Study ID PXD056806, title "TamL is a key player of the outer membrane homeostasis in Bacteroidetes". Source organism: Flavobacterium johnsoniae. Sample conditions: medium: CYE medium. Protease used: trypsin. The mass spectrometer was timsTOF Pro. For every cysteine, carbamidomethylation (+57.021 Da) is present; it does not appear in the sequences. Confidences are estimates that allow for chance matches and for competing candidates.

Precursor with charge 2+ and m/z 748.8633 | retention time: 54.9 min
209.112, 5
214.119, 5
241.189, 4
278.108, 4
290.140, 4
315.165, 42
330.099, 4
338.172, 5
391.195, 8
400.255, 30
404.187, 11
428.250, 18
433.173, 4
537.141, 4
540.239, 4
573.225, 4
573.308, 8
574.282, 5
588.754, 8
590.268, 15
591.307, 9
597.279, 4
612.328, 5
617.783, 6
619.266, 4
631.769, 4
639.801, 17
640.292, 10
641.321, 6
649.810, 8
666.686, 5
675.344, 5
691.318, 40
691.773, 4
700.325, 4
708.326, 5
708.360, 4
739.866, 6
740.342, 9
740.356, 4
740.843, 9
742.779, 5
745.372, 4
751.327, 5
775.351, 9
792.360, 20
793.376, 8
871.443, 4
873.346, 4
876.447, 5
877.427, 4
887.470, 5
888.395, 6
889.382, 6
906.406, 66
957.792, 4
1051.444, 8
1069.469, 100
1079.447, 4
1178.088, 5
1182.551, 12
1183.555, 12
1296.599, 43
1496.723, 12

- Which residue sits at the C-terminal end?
  Arginine (R).

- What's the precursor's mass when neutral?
  1495.712 Da. Working: subtract the proton mass 1.00728 from the m/z, then multiply by 2.

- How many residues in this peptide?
  Peptide length = 12 residues.

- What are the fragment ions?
  404.187 (y3) | 590.268 (y4) | 691.318 (y5) | 792.360 (y6) | 906.406 (y7) | 1069.469 (y8) | 1182.551 (y9) | 1296.599 (y10) | 315.165 (b3) | 428.250 (b4) | 591.307 (b5) | 888.395 (y7-H2O) | 889.382 (y7-NH3) | 1051.444 (y8-H2O) | 639.801 (y10-H2O++) | 640.292 (y10-NH3++) | 573.308 (b5-H2O) | 574.282 (b5-NH3) | 400.255 (a4) | 739.866 (precursor-H2O++) | 740.342 (precursor-NH3++) | 214.119 (int(VN)) | 391.195 (int(NLY)) | 740.843 (precursor-NH3++ iso1) | 1183.555 (y9 iso1)

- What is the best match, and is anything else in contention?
  1. TVNLYNTTWNDR | 0.99

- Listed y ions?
  y3, y4, y5, y6, y7, y8, y9 and y10.